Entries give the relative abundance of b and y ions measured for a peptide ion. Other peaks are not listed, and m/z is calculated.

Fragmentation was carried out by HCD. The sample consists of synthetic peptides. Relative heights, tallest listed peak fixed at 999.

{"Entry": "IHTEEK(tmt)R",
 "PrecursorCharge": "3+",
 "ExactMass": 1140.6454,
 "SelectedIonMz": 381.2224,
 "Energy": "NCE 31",
 "mz": [175.119, 251.150, 266.692, 331.213, 395.735, 446.258, 514.788, 532.377],
 "i": [110, 140, 280, 90, 100, 999, 400, 10],
 "ann": ["y1+", "b2+", "y2++", "y3++", "y4++", "y5++", "y6++", "y2+"]}

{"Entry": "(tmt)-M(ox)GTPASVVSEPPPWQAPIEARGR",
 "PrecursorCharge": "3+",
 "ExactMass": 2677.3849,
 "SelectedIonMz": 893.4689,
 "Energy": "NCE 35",
 "mz": [175.119, 230.143, 232.140, 377.206, 388.242, 399.733, 435.251, 459.279, 499.281, 535.275, 632.328, 640.847, 689.373, 703.365, 737.899, 790.397, 798.458, 802.421, 845.937, 869.495, 889.465, 895.471, 945.005, 988.534, 997.554, 1072.566, 1075.566, 1151.601, 1183.633, 1204.608, 1280.686, 1377.739, 1474.791],
 "i": [55, 33, 22, 22, 11, 44, 22, 99, 22, 77, 22, 154, 340, 44, 999, 110, 110, 22, 22, 77, 132, 33, 22, 55, 44, 198, 33, 121, 33, 154, 110, 121, 99],
 "ann": ["y1+", "y4++", "y2+", "b1+", "y3+", "y7++", "y8++", "y4+", "y9++", "b3+", "b4+", "y11++", "y12++", "b5+", "y13++", "b6+", "y7+", "y14++", "y15++", "y8+", "b7+", "y16++", "y17++", "b8+", "y9+", "y20++", "b9+", "y22++", "y10+", "b10+", "y11+", "y12+", "y13+"]}

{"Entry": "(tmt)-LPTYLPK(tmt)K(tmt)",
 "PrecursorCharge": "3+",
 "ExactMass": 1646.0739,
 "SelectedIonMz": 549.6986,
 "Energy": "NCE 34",
 "mz": [343.254, 376.276, 415.797, 472.339, 541.355, 553.871, 604.394, 636.410, 652.921, 704.418, 817.502, 830.586],
 "i": [629, 50, 230, 90, 30, 60, 40, 20, 999, 50, 40, 70],
 "ann": ["b1+", "y1+", "y3++", "y4++", "b3+", "y5++", "y6++", "b7++", "y7++", "b4+", "b5+", "y3+"]}

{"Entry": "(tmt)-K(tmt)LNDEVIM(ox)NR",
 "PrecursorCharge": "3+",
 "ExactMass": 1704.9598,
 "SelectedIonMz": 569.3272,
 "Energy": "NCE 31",
 "mz": [175.119, 289.162, 294.218, 350.760, 407.781, 436.197, 465.295, 529.816, 549.281, 579.350, 587.428, 635.892, 648.350, 709.410, 766.431, 777.392, 892.419, 1006.462, 1058.625, 1157.693],
 "i": [180, 60, 130, 90, 150, 10, 999, 719, 70, 939, 30, 599, 60, 130, 110, 180, 30, 40, 30, 30],
 "ann": ["y1+", "y2+", "b1++", "b2++", "b3++", "y3+", "b4++", "b5++", "y4+", "b6++", "b1+", "b7++", "y5+", "b8++", "b9++", "y6+", "y7+", "y8+", "b5+", "b6+"]}

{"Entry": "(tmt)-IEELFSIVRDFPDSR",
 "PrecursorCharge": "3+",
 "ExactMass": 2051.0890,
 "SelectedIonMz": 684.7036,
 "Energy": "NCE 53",
 "mz": [175.119, 262.151, 343.254, 377.178, 472.297, 474.231, 601.339, 621.299, 714.424, 716.406, 861.492, 948.524],
 "i": [270, 999, 130, 20, 180, 30, 300, 70, 120, 20, 30, 20],
 "ann": ["y1+", "y2+", "b1+", "y3+", "b2+", "y4+", "b3+", "y5+", "b4+", "b10++", "b5+", "b6+"]}

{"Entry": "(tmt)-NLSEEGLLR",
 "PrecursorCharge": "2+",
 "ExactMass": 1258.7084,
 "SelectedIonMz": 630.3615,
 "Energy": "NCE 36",
 "mz": [175.119, 288.203, 344.213, 401.287, 402.217, 457.297, 458.309, 544.329, 587.351, 673.372, 716.394, 802.414, 803.426, 859.436, 916.510, 972.520, 1085.604],
 "i": [839, 70, 460, 30, 10, 250, 569, 180, 360, 450, 60, 370, 360, 999, 280, 749, 260],
 "ann": ["y1+", "y2+", "b1+", "y3+", "y7++", "b2+", "y4+", "b3+", "y5+", "b4+", "y6+", "b5+", "y7+", "b6+", "y8+", "b7+", "b8+"]}